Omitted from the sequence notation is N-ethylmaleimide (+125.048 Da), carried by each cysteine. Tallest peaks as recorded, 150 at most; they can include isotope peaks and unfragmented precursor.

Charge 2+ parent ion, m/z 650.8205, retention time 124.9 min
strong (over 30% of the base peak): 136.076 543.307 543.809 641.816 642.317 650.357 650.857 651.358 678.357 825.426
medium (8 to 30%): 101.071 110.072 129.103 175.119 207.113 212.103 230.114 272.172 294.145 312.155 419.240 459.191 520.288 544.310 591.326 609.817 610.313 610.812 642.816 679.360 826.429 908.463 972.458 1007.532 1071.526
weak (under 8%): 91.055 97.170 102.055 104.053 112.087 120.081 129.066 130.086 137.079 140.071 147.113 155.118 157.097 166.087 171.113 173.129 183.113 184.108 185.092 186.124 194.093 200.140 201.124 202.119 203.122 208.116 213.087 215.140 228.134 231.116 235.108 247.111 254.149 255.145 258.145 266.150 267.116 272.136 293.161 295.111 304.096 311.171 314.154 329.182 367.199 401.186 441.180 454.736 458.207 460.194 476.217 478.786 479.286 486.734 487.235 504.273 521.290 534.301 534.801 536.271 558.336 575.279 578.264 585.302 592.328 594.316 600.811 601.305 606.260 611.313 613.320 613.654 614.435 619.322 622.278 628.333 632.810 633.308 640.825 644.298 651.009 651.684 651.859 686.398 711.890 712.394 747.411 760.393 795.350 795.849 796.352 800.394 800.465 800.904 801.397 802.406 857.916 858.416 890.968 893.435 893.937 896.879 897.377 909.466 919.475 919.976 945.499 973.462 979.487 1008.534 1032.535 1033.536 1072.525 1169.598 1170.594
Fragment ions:
- precursor-H2O^2, 641.816
- y6, 678.357
- y7, 825.426
- precursor-H2O^2 iso1, 642.317
- y1, 175.119
- y2, 272.172
- b4-NH3, 459.191
- y5, 591.326
- y8, 972.458
- b2-H2O, 212.103
- y8-CH4SO, 908.463
- int FS-CO, 207.113
- y7 iso1, 826.429
- y4, 520.288
- y9-CH4SO, 1007.532
- y6 iso1, 679.360
- y9, 1071.526
- b3-NH3, 312.155
- b2, 230.114
- a1, 101.071
- precursor-H2O^2 iso2, 642.816
- y3, 419.240
- b3-H2O, 311.171
- imm(F), 120.081
- int FS, 235.108
- y8 iso1, 973.462
- a2, 202.119
- int M(ox)F-CO, 267.116
- y2-NH3, 255.145
- int VM(ox), 247.111
- y8^2, 486.734
- y9 iso1, 1072.525
- int TV-CO, 173.129
- y9-CH4SO iso1, 1008.534
- y8-CH4SO^2, 454.736
- int TV, 201.124
- y8-CH4SO iso1, 909.466
- b2-NH3, 213.087
- b3, 329.182
- y5 iso1, 592.328
- b2 iso1, 231.116
- y9^2, 536.271
- imm(R-NH3), 112.087
- int FS-CO iso1, 208.116
- b4-NH3 iso1, 460.194
- imm(M), 104.053
- y8^2 iso1, 487.235
- y9-CH4SO^2, 504.273
- y4 iso1, 521.290
- int M(ox)F, 295.111
- b5-NH3, 606.260
- b4-H2O, 458.207
- b4, 476.217
- int TV-H2O, 183.113
Matches:
1) QTVM(ox)FSATFPR 0.99
Calculated mass: 1299.6282 Da
Matched intensity: 40%
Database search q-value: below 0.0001
Neutral mass: 1299.626 Da

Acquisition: Organism: Drosophila melanogaster. Experimental condition: strain: S2R+; material: cells; genotype: control knockdown (lacZ dsRNA). The proteins had been digested by trypsin. Tandem mass spectra were obtained on Q Exactive Plus by means of HCD fragmentation.